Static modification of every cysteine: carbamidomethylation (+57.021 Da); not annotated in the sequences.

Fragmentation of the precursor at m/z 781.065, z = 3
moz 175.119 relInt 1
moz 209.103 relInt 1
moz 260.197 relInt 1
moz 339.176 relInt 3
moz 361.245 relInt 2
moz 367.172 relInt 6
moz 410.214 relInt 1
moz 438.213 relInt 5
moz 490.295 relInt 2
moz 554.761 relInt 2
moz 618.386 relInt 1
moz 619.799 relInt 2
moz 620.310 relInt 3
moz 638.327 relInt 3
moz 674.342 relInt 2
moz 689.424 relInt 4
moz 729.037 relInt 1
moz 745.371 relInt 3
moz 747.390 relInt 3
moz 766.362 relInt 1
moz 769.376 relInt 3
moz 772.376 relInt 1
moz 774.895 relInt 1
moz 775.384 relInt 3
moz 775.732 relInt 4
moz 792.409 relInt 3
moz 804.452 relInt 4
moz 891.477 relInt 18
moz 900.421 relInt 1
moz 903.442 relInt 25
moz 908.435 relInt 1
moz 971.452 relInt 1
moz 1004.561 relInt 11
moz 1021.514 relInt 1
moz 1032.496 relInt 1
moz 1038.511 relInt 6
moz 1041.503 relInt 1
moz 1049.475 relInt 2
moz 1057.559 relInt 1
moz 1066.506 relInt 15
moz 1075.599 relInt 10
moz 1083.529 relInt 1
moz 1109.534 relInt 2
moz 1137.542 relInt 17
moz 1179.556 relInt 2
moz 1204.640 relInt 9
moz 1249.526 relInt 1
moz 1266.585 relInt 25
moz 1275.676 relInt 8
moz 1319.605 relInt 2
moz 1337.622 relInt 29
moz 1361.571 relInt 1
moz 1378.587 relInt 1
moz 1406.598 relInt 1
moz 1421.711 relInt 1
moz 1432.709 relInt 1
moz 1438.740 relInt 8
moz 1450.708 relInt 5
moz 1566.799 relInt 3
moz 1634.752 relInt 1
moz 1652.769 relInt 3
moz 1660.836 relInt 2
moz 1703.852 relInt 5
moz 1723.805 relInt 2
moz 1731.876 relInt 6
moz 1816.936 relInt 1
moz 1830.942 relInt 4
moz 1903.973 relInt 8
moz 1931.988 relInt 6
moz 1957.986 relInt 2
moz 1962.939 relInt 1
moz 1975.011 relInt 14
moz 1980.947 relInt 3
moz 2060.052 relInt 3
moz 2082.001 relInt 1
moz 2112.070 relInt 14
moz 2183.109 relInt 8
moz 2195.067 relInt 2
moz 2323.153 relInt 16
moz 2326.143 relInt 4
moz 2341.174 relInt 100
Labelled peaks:
- internal AH, 209.103
- y(2), 260.197
- a(4), 339.176
- y(3), 361.245
- b(4), 367.172
- a(5), 410.214
- b(5), 438.213
- y(5), 618.386
- b(7)-H2O, 620.310
- b(7), 638.327
- y(6), 689.424
- a(8), 747.390
- b(15)^2, 769.376
- y(14)-H2O^2, 774.895
- b(8), 775.384
- y(7), 804.452
- y(8), 891.477
- b(9), 903.442
- y(9), 1004.561
- b(20)-H2O^2, 1032.496
- a(10), 1038.511
- b(20)^2, 1041.503
- b(10)-NH3, 1049.475
- b(10), 1066.506
- y(10), 1075.599
- b(11), 1137.542
- y(11), 1204.640
- b(12), 1266.585
- y(12), 1275.676
- b(13)-H2O, 1319.605
- b(13), 1337.622
- y(13)-NH3, 1421.711
- y(13), 1438.740
- b(14), 1450.708
- y(14), 1566.799
- b(16)-H2O, 1634.752
- b(16), 1652.769
- y(15), 1703.852
- b(17), 1723.805
- y(16), 1816.936
- y(17), 1903.973
- y(18)-NH3, 1957.986
- b(19)-H2O, 1962.939
- y(18), 1975.011
- b(19), 1980.947
- b(20), 2082.001
- y(19), 2112.070
- y(20), 2183.109
- b(21), 2195.067
- precursor, 2341.174
Interpretation: SAAHASLHQYAEALSDAKETIK, 0.99
PTMs: none
Chemical formula: C101H161N29O35
Intensity explained: 84%
Backbone bonds with an ion: 19 of 21
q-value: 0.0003
Order not fixed by the main ion series: S1-A2, K18-E19

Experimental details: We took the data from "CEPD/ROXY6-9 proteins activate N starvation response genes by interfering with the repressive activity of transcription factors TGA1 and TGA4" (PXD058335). Taxonomy: Arabidopsis thaliana. Sample conditions: strain: Col-0; material: root; treatment: biotin 150 µM, 1 h; extract: streptavidin pull-down of biotinylated proteins. The enzyme used for digestion was trypsin. MS instrument: Q Exactive HF. Where isotope peaks gave a fragment's charge, it was converted to its singly charged m/z.